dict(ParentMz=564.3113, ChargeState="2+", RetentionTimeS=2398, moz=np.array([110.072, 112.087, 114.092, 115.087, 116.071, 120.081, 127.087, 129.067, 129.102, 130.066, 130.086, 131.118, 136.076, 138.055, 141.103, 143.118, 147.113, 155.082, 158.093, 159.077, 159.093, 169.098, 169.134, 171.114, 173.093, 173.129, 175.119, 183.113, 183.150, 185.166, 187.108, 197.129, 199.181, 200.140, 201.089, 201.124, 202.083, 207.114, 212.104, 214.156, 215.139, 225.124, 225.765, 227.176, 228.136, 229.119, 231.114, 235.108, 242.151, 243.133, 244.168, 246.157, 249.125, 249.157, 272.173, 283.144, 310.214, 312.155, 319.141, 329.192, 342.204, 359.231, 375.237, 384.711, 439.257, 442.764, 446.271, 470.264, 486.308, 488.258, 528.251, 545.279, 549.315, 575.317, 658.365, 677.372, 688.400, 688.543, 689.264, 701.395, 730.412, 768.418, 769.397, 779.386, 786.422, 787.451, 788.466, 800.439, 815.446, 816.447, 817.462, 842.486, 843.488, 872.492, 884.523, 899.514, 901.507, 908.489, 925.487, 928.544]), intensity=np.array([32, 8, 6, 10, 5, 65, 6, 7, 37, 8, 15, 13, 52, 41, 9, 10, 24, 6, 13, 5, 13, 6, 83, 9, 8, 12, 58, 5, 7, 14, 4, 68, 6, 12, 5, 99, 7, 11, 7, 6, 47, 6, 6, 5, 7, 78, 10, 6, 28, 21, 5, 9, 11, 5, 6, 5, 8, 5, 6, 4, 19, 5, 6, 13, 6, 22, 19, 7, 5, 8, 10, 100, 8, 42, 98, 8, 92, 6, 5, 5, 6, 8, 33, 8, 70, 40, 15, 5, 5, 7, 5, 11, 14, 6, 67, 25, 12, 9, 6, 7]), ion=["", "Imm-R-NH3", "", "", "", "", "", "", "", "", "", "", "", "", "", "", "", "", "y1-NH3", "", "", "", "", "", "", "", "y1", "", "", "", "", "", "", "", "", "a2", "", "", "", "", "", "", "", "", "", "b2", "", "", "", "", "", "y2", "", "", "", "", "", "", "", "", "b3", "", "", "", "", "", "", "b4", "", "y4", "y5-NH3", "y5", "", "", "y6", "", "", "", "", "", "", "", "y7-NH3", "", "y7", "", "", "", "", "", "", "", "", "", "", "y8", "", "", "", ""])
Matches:
  DLLQIGNQAR, very strong
PTMs: none; Measured neutral mass: 1126.608 Da; Residues whose order the peaks leave open: D1-L2, N7-Q8

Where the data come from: The sample was sourced from Triticum aestivum. Experimental condition: material: protoplasts; genotype: transient expression of TaSGT1-GFP; treatment: bait TaSGT1-GFP; time: 16 h after transfection; extract: immunoprecipitation eluate. Digestion of the proteins employed trypsin. Fragmentation = HCD.